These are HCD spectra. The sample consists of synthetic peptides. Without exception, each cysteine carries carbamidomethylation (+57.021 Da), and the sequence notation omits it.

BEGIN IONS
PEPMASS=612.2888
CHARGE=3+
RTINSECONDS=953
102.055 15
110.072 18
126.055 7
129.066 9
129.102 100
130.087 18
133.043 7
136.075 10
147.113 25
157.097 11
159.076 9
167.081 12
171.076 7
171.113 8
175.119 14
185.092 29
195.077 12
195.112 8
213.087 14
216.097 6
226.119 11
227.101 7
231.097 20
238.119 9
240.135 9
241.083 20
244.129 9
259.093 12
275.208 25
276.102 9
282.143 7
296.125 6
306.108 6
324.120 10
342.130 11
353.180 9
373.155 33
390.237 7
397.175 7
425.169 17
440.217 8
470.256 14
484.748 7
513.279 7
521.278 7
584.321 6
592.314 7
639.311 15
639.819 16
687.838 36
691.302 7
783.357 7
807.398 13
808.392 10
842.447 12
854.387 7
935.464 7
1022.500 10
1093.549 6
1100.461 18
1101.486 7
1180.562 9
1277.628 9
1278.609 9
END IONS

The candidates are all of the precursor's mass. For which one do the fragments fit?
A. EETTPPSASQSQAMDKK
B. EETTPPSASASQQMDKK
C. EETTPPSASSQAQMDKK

EETTPPSASQSQAMDKK, candidate A. Tally of matched b and y ions: 14 for A, 12 for B and 12 for C.

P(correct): 99%
Peak annotations: 102.055 is a1; 129.102 is y1-H2O; 130.087 is y1-NH3; 147.113 is y1; 231.097 is a2; 241.083 is b2-H2O; 259.093 is b2; 275.208 is y2; 282.143 is PPS internal; 342.130 is b3-H2O; 353.180 is PPSA internal; 390.237 is y3; 440.217 is PPSAS internal; 521.278 is y4; 592.314 is y5; 639.311 is y12²⁺; 687.838 is y13²⁺; 807.398 is y7; 935.464 is y8; 1022.500 is y9; 1093.549 is y10; 1180.562 is y11; 1277.628 is y12